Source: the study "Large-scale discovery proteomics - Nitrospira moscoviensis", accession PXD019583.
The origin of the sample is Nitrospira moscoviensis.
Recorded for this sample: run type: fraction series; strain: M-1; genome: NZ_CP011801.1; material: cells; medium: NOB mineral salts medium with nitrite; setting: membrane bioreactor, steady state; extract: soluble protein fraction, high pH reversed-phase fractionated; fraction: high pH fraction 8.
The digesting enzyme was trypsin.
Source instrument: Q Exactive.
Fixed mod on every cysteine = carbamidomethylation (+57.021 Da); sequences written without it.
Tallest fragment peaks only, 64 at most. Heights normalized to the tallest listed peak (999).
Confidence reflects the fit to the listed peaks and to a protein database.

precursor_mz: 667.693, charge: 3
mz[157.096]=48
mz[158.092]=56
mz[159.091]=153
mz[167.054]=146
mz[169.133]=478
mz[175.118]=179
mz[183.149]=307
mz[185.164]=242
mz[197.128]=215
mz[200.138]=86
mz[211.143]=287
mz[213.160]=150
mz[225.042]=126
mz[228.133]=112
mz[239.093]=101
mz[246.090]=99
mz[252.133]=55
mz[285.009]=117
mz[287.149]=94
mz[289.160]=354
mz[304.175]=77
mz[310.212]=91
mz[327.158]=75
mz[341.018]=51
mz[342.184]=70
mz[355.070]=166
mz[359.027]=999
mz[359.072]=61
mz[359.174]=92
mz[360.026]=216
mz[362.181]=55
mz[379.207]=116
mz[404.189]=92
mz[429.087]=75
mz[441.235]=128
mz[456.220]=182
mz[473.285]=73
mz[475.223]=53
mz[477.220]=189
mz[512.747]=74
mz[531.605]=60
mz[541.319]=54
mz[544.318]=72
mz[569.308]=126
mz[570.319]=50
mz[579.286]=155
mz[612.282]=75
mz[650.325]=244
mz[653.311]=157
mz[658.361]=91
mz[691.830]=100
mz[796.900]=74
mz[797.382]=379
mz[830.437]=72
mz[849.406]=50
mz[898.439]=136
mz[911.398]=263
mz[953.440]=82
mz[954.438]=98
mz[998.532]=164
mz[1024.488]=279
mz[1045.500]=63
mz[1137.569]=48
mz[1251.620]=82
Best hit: VLPVPLMNIINGGAHADNR
Confidence: near certain
PTMs: none
Elemental formula: C87H145N27O25S
Theoretical neutral mass: 2000.0626 Da
Backbone bonds with an ion: 13 of 18
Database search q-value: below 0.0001
Species: Nitrospira moscoviensis
Precursor neutral mass: 2000.057 Da
Residues whose order the peaks leave open: V1-L2, P5-L6, N11-A14
Labelled peaks:
175.118 y(1)
289.160 y(2)
404.189 y(3)
475.223 y(4)
612.282 y(5)
911.398 y(9)
1024.488 y(10)
512.747 y(10)(2+)
1137.569 y(11)
1251.620 y(12)
691.830 y(13)(2+)
796.900 y(15)(2+)
213.160 b(2)
310.212 b(3)
158.092 y(1)-NH3
185.164 a(2)
342.184 internal PLM
359.174 internal LMN
569.308 internal PLMNI
Apparently also in the isolation window: FRHPDWNFTFAAEFGR (3+, m/z 666.65): b(2) 304.175, y(3) 379.207, b(3) 441.235, y(5) 579.286, y(6) 650.325, b(5) 653.311, y(8) 898.439, y(9) 1045.500